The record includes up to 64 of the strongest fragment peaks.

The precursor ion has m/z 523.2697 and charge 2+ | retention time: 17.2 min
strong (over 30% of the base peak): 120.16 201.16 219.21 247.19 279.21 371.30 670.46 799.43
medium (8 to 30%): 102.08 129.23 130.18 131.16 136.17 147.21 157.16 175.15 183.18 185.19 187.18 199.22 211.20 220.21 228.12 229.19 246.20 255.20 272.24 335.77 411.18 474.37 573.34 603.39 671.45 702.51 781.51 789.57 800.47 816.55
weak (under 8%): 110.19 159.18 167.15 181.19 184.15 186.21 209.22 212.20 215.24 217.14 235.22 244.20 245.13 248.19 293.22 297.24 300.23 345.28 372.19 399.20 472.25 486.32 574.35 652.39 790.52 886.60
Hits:
1) FVEPSDVPR | 0.99
Theoretical neutral mass: 1044.5240 Da | Precursor mass error: +0.8 ppm | Protein: Cytochrome c oxidase assembly protein COX15 homolog isoform X1 (410617, A0A7M7R883) | Position in protein: 217-225 | Measured neutral mass: 1044.525 Da
Annotation: y1 175.15; y2 272.24; y3 371.30; y4 486.32; y5 573.34; y6 670.46; y6^2 335.77; y7 799.43; b2 247.19; y1-18 157.16; y2-17 255.20; y6-18 652.39; b2-18 229.19; a2 219.21; y3 isotope 372.19; y5 isotope 574.35; y6 isotope 671.45; y7 isotope 800.47

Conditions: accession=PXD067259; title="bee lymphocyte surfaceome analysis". Organism of origin: Apis mellifera. The sample: material: hemocytes; extract: cell-surface tryptic shaving peptides. The protease here was trypsin. Spectra were acquired by HCD fragmentation; the instrument was Orbitrap Exploris 240. Fragments were measured at unit resolution, so match them within 0.5 m/z.